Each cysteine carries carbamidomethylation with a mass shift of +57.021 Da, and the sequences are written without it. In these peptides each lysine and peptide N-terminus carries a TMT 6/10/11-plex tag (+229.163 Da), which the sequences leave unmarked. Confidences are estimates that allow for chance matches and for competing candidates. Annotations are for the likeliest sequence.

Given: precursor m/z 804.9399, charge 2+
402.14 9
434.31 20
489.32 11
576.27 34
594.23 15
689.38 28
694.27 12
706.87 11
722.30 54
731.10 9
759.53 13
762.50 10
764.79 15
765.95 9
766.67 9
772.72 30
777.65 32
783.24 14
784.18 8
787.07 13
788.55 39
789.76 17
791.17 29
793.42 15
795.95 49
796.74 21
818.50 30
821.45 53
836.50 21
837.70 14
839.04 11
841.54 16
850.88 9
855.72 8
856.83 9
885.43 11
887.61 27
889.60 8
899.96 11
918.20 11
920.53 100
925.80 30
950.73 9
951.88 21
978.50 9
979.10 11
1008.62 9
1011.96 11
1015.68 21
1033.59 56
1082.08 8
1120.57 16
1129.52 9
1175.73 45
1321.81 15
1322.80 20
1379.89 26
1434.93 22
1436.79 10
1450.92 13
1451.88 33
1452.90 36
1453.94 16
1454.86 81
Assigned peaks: 489.32 is y4 | 576.27 is y5 +S | 689.38 is y6 +I | 788.55 is y7 +V | 887.61 is y8 +V | 1015.68 is y9 +Q | 1175.73 is y10 +C | 1322.80 is y11 +F | 434.31 is b2 +GF | 594.23 is b3 +C | 722.30 is b4 +Q | 821.45 is b5 +V | 920.53 is b6 +V | 1033.59 is b7 +I | 1120.57 is b8 +S | 1321.81 is b10 +SN | 1434.93 is b11 +L | 793.42 is a5 | 795.95 is parent-H2O^2+
Best hit: GFCQVVISSNLR
Estimated confidence: near certain, 99%
Modified residues: only the fixed ones
Elemental formula: C67[13C]4H118N19[15N]O20S
Calculated monoisotopic mass: 1607.8657 Da
Backbone bonds with an ion: 10 of 11
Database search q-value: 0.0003
Measured neutral mass: 1607.865 Da
Order taken from the database: S9-N10

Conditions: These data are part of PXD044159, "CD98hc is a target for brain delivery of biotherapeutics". Taxonomy: Homo sapiens. Proteins were subjected to digestion with trypsin. Spectra from Orbitrap Fusion, fragmentation method CID. The fragment scans are low resolution (about ±0.5 m/z).